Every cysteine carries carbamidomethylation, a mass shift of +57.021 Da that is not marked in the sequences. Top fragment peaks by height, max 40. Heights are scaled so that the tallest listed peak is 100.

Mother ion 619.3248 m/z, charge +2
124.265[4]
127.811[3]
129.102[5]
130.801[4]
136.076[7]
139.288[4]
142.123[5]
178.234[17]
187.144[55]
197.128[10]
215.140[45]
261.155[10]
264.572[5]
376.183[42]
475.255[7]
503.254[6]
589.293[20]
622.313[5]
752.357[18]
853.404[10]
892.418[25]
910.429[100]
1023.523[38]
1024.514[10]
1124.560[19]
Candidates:
- ITIGTYNVN(+0.98)GGK: 0.98
Molecular formula: C54H88N14O19
Theoretical neutral mass: 1236.6350 Da
Labelled peaks:
129.102: y1-H2O
136.076: Y immonium
187.144: a2
197.128: b2-H2O
215.140: b2
261.155: y3
376.183: y4
475.255: y5
503.254: y10-H2O++
589.293: y6
752.357: y7
853.404: y8
892.418: y9-H2O
910.429: y9
1023.523: y10
1124.560: y11

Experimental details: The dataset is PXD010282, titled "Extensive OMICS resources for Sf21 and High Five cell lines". Species in the dataset: Spodoptera frugiperda and Trichoplusia ni. Experimental condition: strain: High Five; material: cells; extract: tryptic peptides, high pH reversed-phase prefractionated; method: MaxQuant Andromeda peak list, HCD FTMS. Proteolytic enzyme: trypsin. The peak lists were processed by MaxQuant, which moves fragments of known charge to their 1+ m/z.